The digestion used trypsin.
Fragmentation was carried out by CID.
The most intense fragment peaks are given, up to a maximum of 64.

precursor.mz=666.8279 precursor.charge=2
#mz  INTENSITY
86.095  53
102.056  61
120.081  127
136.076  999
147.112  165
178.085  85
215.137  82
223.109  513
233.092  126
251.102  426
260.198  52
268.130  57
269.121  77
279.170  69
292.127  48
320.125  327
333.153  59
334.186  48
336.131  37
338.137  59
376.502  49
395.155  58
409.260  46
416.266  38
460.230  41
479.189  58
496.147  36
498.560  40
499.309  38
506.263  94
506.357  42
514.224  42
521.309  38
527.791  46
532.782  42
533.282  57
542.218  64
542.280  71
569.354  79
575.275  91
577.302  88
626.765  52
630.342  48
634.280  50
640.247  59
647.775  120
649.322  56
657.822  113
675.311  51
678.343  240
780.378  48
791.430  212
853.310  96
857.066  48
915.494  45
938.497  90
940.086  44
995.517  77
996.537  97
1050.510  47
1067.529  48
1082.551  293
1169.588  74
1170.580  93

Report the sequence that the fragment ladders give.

For the precursor at m/z 666.8279 in charge state 2+, the neutral mass is 1331.641 Da.

y ladder (C-terminus first), start = water + proton (19.018):
y1 147.112: +128.094 = K
y2 260.198: +113.086 = L/I
y4 506.263: +246.065 = a gap that may be D + M (this step gives no order)
y5 577.302: +71.039 = A
y6 678.343: +101.041 = T
y7 791.430: +113.087 = L/I
y8 938.497: +147.067 = F
y9 995.517: +57.020 = G
y10 1082.551: +87.034 = S
y11 1169.588: +87.037 = S
Whole peptide (MH+) minus the last y ion: 163.06 = Y

b ladder, read from the N-terminal end, beginning with a proton (1.007):
b2 251.102: +250.095 = a gap that may be S + Y (this step gives no order)
b3 338.137: +87.035 = S
b4 395.155: +57.018 = G
b5 542.218: +147.063 = F

These steps get as far as YSSGFLTA[246.065]LK, leaving the gaps open. Any L could be I.

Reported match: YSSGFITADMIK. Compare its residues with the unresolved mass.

246.065: DM, 246.067 by calculation
Its calculated mass is 1331.643 Da, and the precursor gives 1331.641.

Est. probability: 99%
Fragment matches:
147.112	y1
260.198	y2
506.263	y4
577.302	y5
678.343	y6
791.430	y7
938.497	y8
995.517	y9
1082.551	y10
1169.588	y11
251.102	b2
338.137	b3
395.155	b4
542.218	b5
532.782	y10-H2O^2
233.092	b2-H2O
320.125	b3-H2O
223.109	a2
514.224	a5
657.822	parent-H2O^2
215.137	internal IT
292.127	internal SGF
86.095	imm. L/I
120.081	imm. F
136.076	imm. Y